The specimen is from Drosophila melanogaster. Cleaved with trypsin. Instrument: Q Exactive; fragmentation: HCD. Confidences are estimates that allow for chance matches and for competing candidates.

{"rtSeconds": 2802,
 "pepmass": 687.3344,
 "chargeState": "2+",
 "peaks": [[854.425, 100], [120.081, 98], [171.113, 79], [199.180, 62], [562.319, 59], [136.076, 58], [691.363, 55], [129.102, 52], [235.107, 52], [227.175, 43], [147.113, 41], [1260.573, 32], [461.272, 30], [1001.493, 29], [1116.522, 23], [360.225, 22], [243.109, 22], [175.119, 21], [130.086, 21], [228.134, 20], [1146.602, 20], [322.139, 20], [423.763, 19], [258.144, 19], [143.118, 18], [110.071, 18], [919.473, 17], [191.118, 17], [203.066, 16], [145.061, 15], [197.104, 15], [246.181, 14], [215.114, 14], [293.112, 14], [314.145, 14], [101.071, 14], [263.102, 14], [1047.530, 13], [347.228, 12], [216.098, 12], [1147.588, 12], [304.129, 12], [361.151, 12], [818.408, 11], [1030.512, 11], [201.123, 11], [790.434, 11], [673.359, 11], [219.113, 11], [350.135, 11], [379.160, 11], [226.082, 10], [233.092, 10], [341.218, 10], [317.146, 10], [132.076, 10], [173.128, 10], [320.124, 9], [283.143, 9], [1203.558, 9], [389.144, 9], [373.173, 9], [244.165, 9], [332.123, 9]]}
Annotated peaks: 147.113 [y1 +K], 246.181 [y2 +V], 360.225 [y3 +N], 461.272 [y4 +T], 562.319 [y5 +T], 691.363 [y6 +E], 854.425 [y7 +Y], 1001.493 [y8 +F], 1116.522 [y9 +N(deam)], 1203.558 [y10 +S], 1260.573 [y11 +G], 171.113 [b2 +IG], 258.144 [b3 +S], 373.173 [b4 +N(deam)], 129.102 [y1-H2O], 130.086 [y1-NH3], 143.118 [a2], 145.061 [int(GS)], 203.066 [int(SN(deam))], 216.098 [int(TN)], 235.107 [int(N(deam)F-CO)], 263.102 [int(N(deam)F)], 293.112 [int(YE)], 317.146 [int(TTN)], 332.123 [int(SN(deam)F-H2O)], 350.135 [int(SN(deam)F)], 120.081 [imm. F], 136.076 [imm. Y]
Peptide call: IGSN(deam)FYETTNVK
Assignment confidence: 0.99
Mods: deamidation on N4 | Formula: C61H92N14O22 | Intensity explained: 62% | Backbone bonds with an ion: 11 of 11 | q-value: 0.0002 | From protein: Nucleolar GTP-binding protein 2 (Ns2, Q7JXU4) | Position in protein: 653-664 | Taxon: Drosophila melanogaster | Precursor neutral mass: 1372.654 Da